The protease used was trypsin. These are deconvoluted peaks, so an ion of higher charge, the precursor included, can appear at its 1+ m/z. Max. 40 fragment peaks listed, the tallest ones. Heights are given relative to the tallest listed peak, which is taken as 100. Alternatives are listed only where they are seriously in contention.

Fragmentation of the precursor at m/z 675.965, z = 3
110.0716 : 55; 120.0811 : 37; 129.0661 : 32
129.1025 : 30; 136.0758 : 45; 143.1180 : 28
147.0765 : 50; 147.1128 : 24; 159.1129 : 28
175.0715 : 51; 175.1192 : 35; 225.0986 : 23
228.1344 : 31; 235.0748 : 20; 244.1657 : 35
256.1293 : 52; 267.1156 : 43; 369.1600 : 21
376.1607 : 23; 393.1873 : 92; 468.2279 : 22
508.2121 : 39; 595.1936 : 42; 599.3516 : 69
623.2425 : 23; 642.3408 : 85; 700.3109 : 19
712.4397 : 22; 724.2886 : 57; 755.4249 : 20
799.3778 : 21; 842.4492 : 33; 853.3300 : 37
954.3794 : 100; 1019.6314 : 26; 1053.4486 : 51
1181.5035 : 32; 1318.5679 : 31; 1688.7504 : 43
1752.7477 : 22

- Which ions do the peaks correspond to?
  175.12 [y1], 393.19 [y2], 623.24 [y4], 724.29 [y5], 853.33 [y6], 954.38 [y7], 1053.45 [y8], 1181.50 [y9], 1318.57 [y10], 1752.75 [y14], 175.07 [b2], 508.21 [b5], 376.16 [y2-NH3], 1688.75 [y14-CH4SO], 256.13 [b3-H2O], 147.08 [a2], 225.10 [int. SH], 228.13 [int. QV], 235.07 [int. SM(ox)], 110.07 [immonium H]

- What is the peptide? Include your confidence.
  SSVSM(ox)LSHQVTETDDW(diox)R (0.90)